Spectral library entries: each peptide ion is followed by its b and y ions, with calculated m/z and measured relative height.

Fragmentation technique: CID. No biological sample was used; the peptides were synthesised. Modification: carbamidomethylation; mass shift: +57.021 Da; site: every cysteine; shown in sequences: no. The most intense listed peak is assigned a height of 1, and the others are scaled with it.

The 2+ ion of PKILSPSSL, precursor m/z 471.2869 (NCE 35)
Masse 219.134, Int. 0.180 <y2>; Masse 226.155, Int. 0.100 <b2>; Masse 226.665, Int. 0.030 <b4(2+)>; Masse 270.181, Int. 0.020 <b5(2+)>; Masse 306.166, Int. 0.050 <y3>;
Masse 339.239, Int. 0.170 <b3>; Masse 362.224, Int. 0.040 <b7(2+)>; Masse 403.219, Int. 0.580 <y4>; Masse 405.740, Int. 0.270 <b8(2+)>; Masse 422.761, Int. 0.010 <y8(2+)>;
Masse 452.323, Int. 1.000 <b4>; Masse 490.251, Int. 0.970 <y5>; Masse 539.355, Int. 0.480 <b5>; Masse 603.335, Int. 0.030 <y6>; Masse 636.408, Int. 0.020 <b6>;
Masse 716.419, Int. 0.100 <y7>; Masse 723.440, Int. 0.170 <b7>; Masse 810.472, Int. 0.120 <b8>; Masse 844.514, Int. 0.020 <y8>

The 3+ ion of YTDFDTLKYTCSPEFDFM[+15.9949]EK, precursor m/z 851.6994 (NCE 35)
Masse 265.118, Int. 0.040 <b2>; Masse 380.145, Int. 0.050 <b3>; Masse 423.191, Int. 0.020 <y3>; Masse 527.214, Int. 0.030 <b4>; Masse 529.729, Int. 0.610 <y8(2+)>;
Masse 570.259, Int. 0.110 <y4>; Masse 573.245, Int. 0.130 <y9(2+)>; Masse 574.269, Int. 0.040 <b9(2+)>; Masse 624.793, Int. 0.050 <b10(2+)>; Masse 642.241, Int. 0.090 <b5>;
Masse 653.260, Int. 0.080 <y10(2+)>; Masse 685.286, Int. 0.150 <y5>; Masse 703.784, Int. 0.090 <y11(2+)>; Masse 704.808, Int. 0.080 <b11(2+)>; Masse 743.288, Int. 0.090 <b6>;
Masse 748.324, Int. 0.130 <b12(2+)>; Masse 785.315, Int. 0.070 <y12(2+)>; Masse 796.851, Int. 0.110 <b13(2+)>; Masse 832.355, Int. 0.260 <y6>; Masse 856.372, Int. 0.030 <b7>;
Masse 861.372, Int. 0.010 <b14(2+)>; Masse 905.905, Int. 0.100 <y14(2+)>; Masse 934.906, Int. 0.020 <b15(2+)>; Masse 956.429, Int. 0.230 <y15(2+)>; Masse 961.397, Int. 0.090 <y7>;
Masse 984.467, Int. 0.070 <b8>; Masse 992.419, Int. 0.070 <b16(2+)>; Masse 1013.942, Int. 0.320 <y16(2+)>; Masse 1058.450, Int. 0.700 <y8>; Masse 1065.954, Int. 0.030 <b17(2+)>;
Masse 1087.476, Int. 0.230 <y17(2+)>; Masse 1139.471, Int. 0.020 <b18(2+)>; Masse 1145.482, Int. 1.000 <y9>; Masse 1147.531, Int. 0.140 <b9>; Masse 1195.514, Int. 0.120 <y19(2+)>;
Masse 1203.993, Int. 0.030 <b19(2+)>; Masse 1248.578, Int. 0.090 <b10>; Masse 1305.513, Int. 0.070 <y10>; Masse 1406.560, Int. 0.010 <y11>; Masse 1408.609, Int. 0.080 <b11>;
Masse 1495.641, Int. 0.170 <b12>; Masse 1569.624, Int. 0.010 <y12>

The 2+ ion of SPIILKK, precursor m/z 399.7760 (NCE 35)
Masse 147.113, Int. 0.170 <y1>; Masse 185.092, Int. 0.310 <b2>; Masse 275.208, Int. 0.090 <y2>; Masse 298.176, Int. 0.340 <b3>; Masse 307.734, Int. 0.330 <y5(2+)>;
Masse 326.723, Int. 0.010 <b6(2+)>; Masse 356.260, Int. 1.000 <y6(2+)>; Masse 388.292, Int. 0.400 <y3>; Masse 411.260, Int. 0.190 <b4>; Masse 501.376, Int. 0.660 <y4>;
Masse 524.344, Int. 0.200 <b5>; Masse 614.460, Int. 0.760 <y5>; Masse 652.439, Int. 0.090 <b6>; Masse 711.513, Int. 0.030 <y6>

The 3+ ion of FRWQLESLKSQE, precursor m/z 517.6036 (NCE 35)
Masse 148.060, Int. 0.020 <y1>; Masse 304.177, Int. 0.010 <b2>; Masse 309.661, Int. 0.020 <b4(2+)>; Masse 346.185, Int. 0.040 <y6(2+)>; Masse 363.151, Int. 0.020 <y3>;
Masse 366.203, Int. 0.120 <b5(2+)>; Masse 410.706, Int. 0.030 <y7(2+)>; Masse 430.724, Int. 0.270 <b6(2+)>; Masse 467.248, Int. 0.030 <y8(2+)>; Masse 474.240, Int. 0.110 <b7(2+)>;
Masse 490.256, Int. 0.050 <b3>; Masse 491.246, Int. 0.080 <y4>; Masse 530.782, Int. 0.080 <b8(2+)>; Masse 594.830, Int. 0.020 <b9(2+)>; Masse 604.330, Int. 0.050 <y5>;
Masse 618.315, Int. 0.060 <b4>; Masse 624.317, Int. 0.010 <y10(2+)>; Masse 638.346, Int. 0.030 <b10(2+)>; Masse 691.362, Int. 0.190 <y6>; Masse 702.367, Int. 1.000 <y11(2+)>;
Masse 731.399, Int. 0.050 <b5>; Masse 820.405, Int. 0.050 <y7>; Masse 860.441, Int. 0.030 <b6>

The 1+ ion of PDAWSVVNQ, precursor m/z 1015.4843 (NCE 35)
Masse 284.124, Int. 0.045 <b3>; Masse 360.188, Int. 0.045 <y3>; Masse 459.256, Int. 0.045 <y4>; Masse 470.203, Int. 0.405 <b4>; Masse 546.288, Int. 0.124 <y5>;
Masse 557.235, Int. 0.146 <b5>; Masse 656.304, Int. 0.607 <b6>; Masse 732.367, Int. 0.112 <y6>; Masse 755.372, Int. 1.000 <b7>; Masse 803.405, Int. 0.067 <y7>;
Masse 869.415, Int. 0.686 <b8>

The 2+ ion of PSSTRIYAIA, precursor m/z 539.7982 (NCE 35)
Masse 185.092, Int. 0.050 <b2>; Masse 203.139, Int. 0.050 <y2>; Masse 274.176, Int. 0.020 <y3>; Masse 321.682, Int. 0.020 <b6(2+)>; Masse 403.214, Int. 0.090 <b7(2+)>;
Masse 437.239, Int. 0.020 <y4>; Masse 438.732, Int. 0.680 <b8(2+)>; Masse 495.274, Int. 1.000 <b9(2+)>; Masse 529.273, Int. 0.050 <b5>; Masse 642.357, Int. 0.080 <b6>;
Masse 805.420, Int. 0.130 <b7>; Masse 807.472, Int. 0.010 <y7>; Masse 876.457, Int. 0.440 <b8>; Masse 894.504, Int. 0.070 <y8>; Masse 981.536, Int. 0.020 <y9>;
Masse 989.541, Int. 0.020 <b9>

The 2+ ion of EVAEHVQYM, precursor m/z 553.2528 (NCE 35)
Masse 229.118, Int. 0.060 <b2>; Masse 313.122, Int. 1.000 <y2>; Masse 429.198, Int. 0.020 <b4>; Masse 439.197, Int. 0.080 <y7(2+)>; Masse 441.180, Int. 0.070 <y3>;
Masse 478.727, Int. 0.320 <b8(2+)>; Masse 540.249, Int. 0.020 <y4>; Masse 566.257, Int. 0.020 <b5>; Masse 665.325, Int. 0.070 <b6>; Masse 677.308, Int. 0.030 <y5>;
Masse 793.384, Int. 0.640 <b7>; Masse 806.350, Int. 0.030 <y6>; Masse 877.387, Int. 0.200 <y7>; Masse 956.447, Int. 0.250 <b8>

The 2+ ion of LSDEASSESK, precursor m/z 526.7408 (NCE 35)
Masse 201.123, Int. 0.240 <b2>; Masse 234.145, Int. 0.089 <y2>; Masse 304.648, Int. 0.025 <y6(2+)>; Masse 316.150, Int. 0.127 <b3>; Masse 363.187, Int. 0.038 <y3>;
Masse 369.169, Int. 0.025 <y7(2+)>; Masse 426.683, Int. 0.139 <y8(2+)>; Masse 445.193, Int. 0.203 <b4>; Masse 450.219, Int. 0.152 <y4>; Masse 470.199, Int. 0.063 <y9(2+)>;
Masse 516.230, Int. 0.190 <b5>; Masse 537.251, Int. 0.443 <y5>; Masse 603.262, Int. 0.038 <b6>; Masse 608.289, Int. 0.494 <y6>; Masse 737.331, Int. 0.215 <y7>;
Masse 819.337, Int. 0.089 <b8>; Masse 852.358, Int. 1.000 <y8>; Masse 906.369, Int. 0.089 <b9>; Masse 939.390, Int. 0.430 <y9>

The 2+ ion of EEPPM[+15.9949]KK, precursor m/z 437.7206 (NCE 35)
Masse 259.092, Int. 0.177 <b2>; Masse 308.678, Int. 1.000 <y5(2+)>; Masse 364.668, Int. 0.177 <b6(2+)>; Masse 373.199, Int. 0.059 <y6(2+)>; Masse 616.349, Int. 0.647 <y5>

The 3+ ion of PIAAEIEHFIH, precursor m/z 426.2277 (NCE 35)
Masse 156.077, Int. 0.080 <y1>; Masse 211.144, Int. 0.090 <b2>; Masse 269.161, Int. 0.020 <y2>; Masse 277.148, Int. 0.070 <y4(2+)>; Masse 282.181, Int. 0.020 <b3>;
Masse 341.669, Int. 0.020 <y5(2+)>; Masse 353.218, Int. 0.010 <b4>; Masse 398.211, Int. 0.120 <y6(2+)>; Masse 416.229, Int. 0.040 <y3>; Masse 431.227, Int. 0.020 <b8(2+)>;
Masse 462.732, Int. 0.070 <y7(2+)>; Masse 482.261, Int. 0.050 <b5>; Masse 498.251, Int. 0.130 <y8(2+)>; Masse 504.761, Int. 0.070 <b9(2+)>; Masse 533.769, Int. 1.000 <y9(2+)>;
Masse 553.288, Int. 0.080 <y4>; Masse 561.303, Int. 0.020 <b10(2+)>; Masse 590.311, Int. 0.360 <y10(2+)>; Masse 595.345, Int. 0.040 <b6>; Masse 682.331, Int. 0.050 <y5>;
Masse 724.388, Int. 0.020 <b7>; Masse 795.415, Int. 0.020 <y6>

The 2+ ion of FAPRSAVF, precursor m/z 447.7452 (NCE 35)
Masse 166.086, Int. 0.380 <y1>; Masse 219.113, Int. 0.350 <b2>; Masse 265.155, Int. 0.090 <y2>; Masse 315.672, Int. 0.020 <b6(2+)>; Masse 316.166, Int. 0.010 <b3>;
Masse 338.692, Int. 0.620 <y6(2+)>; Masse 365.206, Int. 0.200 <b7(2+)>; Masse 374.211, Int. 0.030 <y7(2+)>; Masse 423.224, Int. 0.020 <y4>; Masse 472.267, Int. 0.020 <b4>;
Masse 559.299, Int. 0.010 <b5>; Masse 579.325, Int. 0.090 <y5>; Masse 630.336, Int. 0.100 <b6>; Masse 676.378, Int. 1.000 <y6>; Masse 729.404, Int. 0.630 <b7>;
Masse 747.415, Int. 0.020 <y7>

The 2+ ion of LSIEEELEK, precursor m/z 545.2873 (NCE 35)
Masse 201.123, Int. 0.200 <b2>; Masse 276.155, Int. 0.040 <y2>; Masse 314.207, Int. 0.020 <b3>; Masse 389.239, Int. 0.050 <y3>; Masse 443.250, Int. 0.120 <b4>;
Masse 445.229, Int. 0.500 <y7(2+)>; Masse 488.745, Int. 0.020 <y8(2+)>; Masse 518.282, Int. 0.130 <y4>; Masse 572.293, Int. 0.020 <b5>; Masse 647.325, Int. 0.340 <y5>;
Masse 701.335, Int. 0.020 <b6>; Masse 776.367, Int. 0.710 <y6>; Masse 814.419, Int. 0.030 <b7>; Masse 889.451, Int. 1.000 <y7>; Masse 943.462, Int. 0.060 <b8>;
Masse 976.483, Int. 0.260 <y8>

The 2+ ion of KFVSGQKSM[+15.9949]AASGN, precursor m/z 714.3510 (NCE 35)
Masse 276.171, Int. 0.083 <b2>; Masse 277.114, Int. 0.083 <y3>; Masse 348.151, Int. 0.083 <y4>; Masse 375.239, Int. 0.458 <b3>; Masse 419.188, Int. 0.083 <y5>;
Masse 462.271, Int. 0.250 <b4>; Masse 505.260, Int. 0.083 <b9(2+)>; Masse 519.293, Int. 0.250 <b5>; Masse 527.235, Int. 0.042 <y11(2+)>; Masse 540.779, Int. 0.083 <b10(2+)>;
Masse 566.224, Int. 0.167 <y6>; Masse 576.298, Int. 0.583 <b11(2+)>; Masse 619.814, Int. 0.417 <b12(2+)>; Masse 647.351, Int. 0.958 <b6>; Masse 648.324, Int. 1.000 <b13(2+)>;
Masse 650.304, Int. 0.500 <y13(2+)>; Masse 653.256, Int. 0.333 <y7>; Masse 775.446, Int. 0.667 <b7>; Masse 781.351, Int. 0.208 <y8>; Masse 862.478, Int. 0.083 <b8>;
Masse 909.409, Int. 0.083 <y9>; Masse 966.431, Int. 0.375 <y10>; Masse 1009.514, Int. 0.292 <b9>; Masse 1053.463, Int. 0.542 <y11>; Masse 1080.551, Int. 0.167 <b10>;
Masse 1151.588, Int. 0.208 <b11>; Masse 1152.531, Int. 0.375 <y12>; Masse 1299.600, Int. 0.333 <y13>